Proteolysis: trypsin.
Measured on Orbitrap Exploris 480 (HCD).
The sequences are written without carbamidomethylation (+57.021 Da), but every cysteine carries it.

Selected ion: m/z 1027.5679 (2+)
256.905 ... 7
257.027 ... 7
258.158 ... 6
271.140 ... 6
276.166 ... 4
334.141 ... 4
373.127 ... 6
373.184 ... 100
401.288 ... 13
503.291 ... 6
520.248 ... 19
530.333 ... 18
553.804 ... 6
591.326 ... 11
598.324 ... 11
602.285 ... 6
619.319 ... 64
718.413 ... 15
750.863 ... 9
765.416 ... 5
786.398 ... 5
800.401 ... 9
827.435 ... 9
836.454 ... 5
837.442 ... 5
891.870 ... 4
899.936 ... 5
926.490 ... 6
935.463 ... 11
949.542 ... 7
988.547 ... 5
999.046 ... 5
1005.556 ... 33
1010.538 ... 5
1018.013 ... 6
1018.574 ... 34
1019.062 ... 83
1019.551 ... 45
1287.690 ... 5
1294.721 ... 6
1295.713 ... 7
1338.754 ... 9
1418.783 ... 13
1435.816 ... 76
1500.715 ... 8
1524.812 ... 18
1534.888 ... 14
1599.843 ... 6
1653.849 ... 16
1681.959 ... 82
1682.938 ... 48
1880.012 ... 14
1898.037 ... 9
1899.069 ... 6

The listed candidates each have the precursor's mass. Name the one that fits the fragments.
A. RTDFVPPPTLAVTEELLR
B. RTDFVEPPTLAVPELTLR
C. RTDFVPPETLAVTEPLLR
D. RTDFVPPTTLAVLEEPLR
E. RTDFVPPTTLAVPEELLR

A; RTDFVPPPTLAVTEELLR.

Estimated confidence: high, 99%
Assigned peaks: 373.184 b3 | 1019.062 precursor-NH3++ | 1681.959 y15 | 1435.816 y13 | 619.319 b5 | 1018.574 precursor-H2O++ | 520.248 b4 | 530.333 y4 | 1524.812 b14 | 1653.849 b15 | 718.413 y13++ | 1880.012 b17 | 1534.888 y14 | 401.288 y3 | 1418.783 y13-NH3 | 591.326 a5 | 598.324 b11++ | 1898.037 y17 | 827.435 b15++ | 1338.754 y12 | 553.804 b10-H2O++ | 258.158 b2 | 602.285 b5-NH3 | 1294.721 b12